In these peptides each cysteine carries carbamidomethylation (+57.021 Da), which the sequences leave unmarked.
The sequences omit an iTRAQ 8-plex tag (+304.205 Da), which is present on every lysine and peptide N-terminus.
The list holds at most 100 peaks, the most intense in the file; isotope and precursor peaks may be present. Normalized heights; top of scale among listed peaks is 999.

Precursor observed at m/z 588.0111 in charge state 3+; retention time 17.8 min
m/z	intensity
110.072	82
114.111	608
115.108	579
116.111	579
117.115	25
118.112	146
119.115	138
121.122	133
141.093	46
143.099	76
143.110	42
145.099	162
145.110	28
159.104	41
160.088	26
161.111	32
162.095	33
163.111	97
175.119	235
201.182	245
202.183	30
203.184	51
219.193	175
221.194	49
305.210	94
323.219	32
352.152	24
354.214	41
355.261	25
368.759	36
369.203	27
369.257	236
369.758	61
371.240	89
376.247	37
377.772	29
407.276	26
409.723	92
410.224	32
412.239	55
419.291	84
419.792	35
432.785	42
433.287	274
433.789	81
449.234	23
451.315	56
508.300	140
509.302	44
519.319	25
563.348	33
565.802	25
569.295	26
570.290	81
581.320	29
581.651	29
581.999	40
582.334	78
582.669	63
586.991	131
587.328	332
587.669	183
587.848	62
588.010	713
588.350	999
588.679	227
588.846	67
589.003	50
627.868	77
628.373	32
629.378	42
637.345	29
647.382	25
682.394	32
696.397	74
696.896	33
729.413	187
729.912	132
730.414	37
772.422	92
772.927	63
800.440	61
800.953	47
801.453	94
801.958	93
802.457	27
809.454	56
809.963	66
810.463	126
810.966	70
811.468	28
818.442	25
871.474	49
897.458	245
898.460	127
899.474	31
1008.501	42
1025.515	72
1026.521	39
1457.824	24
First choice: KQPYEHPVR
Match probability: 99%
Could also be: none in contention
Mass error: -1.8 ppm; Intensity explained: 57%; Organism: Penaeus vannamei; Observed mass: 1761.011 Da; Stretches of unproven order: P3-Y4, P7-V8
Assigned peaks: 588.35 precursor(3+) M+1, 588.01 precursor(3+), 114.11 tag reporter, 115.11 tag reporter, 116.11 tag reporter, 433.29 b2(2+), 897.46 y7, 369.26 b1(2+), 175.12 y1, 118.11 tag reporter, 508.30 y4, 119.12 tag reporter, 121.12 tag reporter, 898.46 y7 M+1, 371.24 y3, 110.07 imm(H), 433.79 b2(2+) M+1, 582.33 precursor-17(3+), 627.87 b5(2+), 696.40 b6(2+), 1025.52 y8, 582.67 precursor-17(3+) M+1, 369.76 b1(2+) M+1, 509.30 y4 M+1, 354.21 y3-17, 1026.52 y8 M+1, 563.35 b4(2+), 696.90 b6(2+) M+1, 628.37 b5(2+) M+1, 637.35 y5, 117.12 tag reporter, 449.23 y7(2+)

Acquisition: Sample species: Penaeus vannamei. The sample: material: hepatopancreas; treatment: white spot syndrome virus infection; time: 12 h post infection. Enzymatic digestion was performed using trypsin. Data were collected on Q Exactive HF.